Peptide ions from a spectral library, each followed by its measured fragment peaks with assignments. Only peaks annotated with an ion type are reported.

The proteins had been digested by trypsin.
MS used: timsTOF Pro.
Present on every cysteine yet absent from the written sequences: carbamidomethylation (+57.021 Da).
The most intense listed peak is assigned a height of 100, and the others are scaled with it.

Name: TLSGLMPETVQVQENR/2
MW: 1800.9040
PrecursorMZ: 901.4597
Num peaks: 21
258.143 4 internal-LSG
359.190 7 b4
389.182 3 internal-SGLM
454.262 12 b5-H2O
472.273 20 b5
546.265 13 y4
575.322 8 a6
585.305 21 b6-H2O
591.294 3 y10-H2O^2
591.793 3 y10-NH3^2
603.314 25 b6
755.369 3 y6-H2O
773.391 12 y6
872.460 6 y7
973.503 10 y8
1102.549 3 y9
1103.557 3 y9 M+1
1182.569 4 y10-NH3
1199.598 100 y10
1330.640 19 y11
1801.904 17 p
Probability: 99%

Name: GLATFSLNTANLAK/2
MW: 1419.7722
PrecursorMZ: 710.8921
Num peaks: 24
325.186 10 b4-H2O
331.235 9 y3
343.195 10 b4
445.277 7 y4
472.256 7 b5-H2O
490.259 7 b5
499.292 4 y5-NH3
516.316 9 y5
559.289 5 b6-H2O
577.293 4 b6
581.817 9 y11-NH3^2
599.353 4 y6-H2O
617.358 16 y6
731.402 53 y7
844.486 32 y8
914.500 8 y9-NH3
931.518 100 y9
959.470 4 b10-NH3
1060.568 21 y10-H2O
1078.586 67 y10
1162.629 4 y11-NH3
1179.632 23 y11
1233.663 11 y12-NH3
1250.675 6 y12
Probability: 99%

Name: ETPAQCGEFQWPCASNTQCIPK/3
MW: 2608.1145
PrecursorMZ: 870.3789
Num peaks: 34
244.163 3 y2
276.132 1 internal-FQ
297.155 2 internal-PAQ
329.124 2 internal-PCA
416.156 1 internal-PCAS
462.210 1 internal-FQW
509.237 2 b5-H2O
517.278 1 y4
527.248 3 b5
643.252 5 internal-PAQCGE
687.270 3 b6
746.383 5 y6
855.326 3 b8-H2O
860.424 3 y7
873.336 10 b8
947.459 8 y8
1018.496 4 y9
1020.400 8 b9
1148.461 16 b10
1178.523 5 y10
1258.548 5 y11-NH3
1275.576 100 y11
1306.539 1 a11
1316.538 4 b11-H2O
1334.550 4 b11
1335.546 6 b11 M+1
1444.623 3 y12-NH3
1461.659 21 y12
1571.701 1 y13-H2O
1589.707 1 y13
1736.782 2 y14
2082.886 3 y17
2192.923 1 y18-H2O
2362.006 2 y20-NH3
Probability: 99%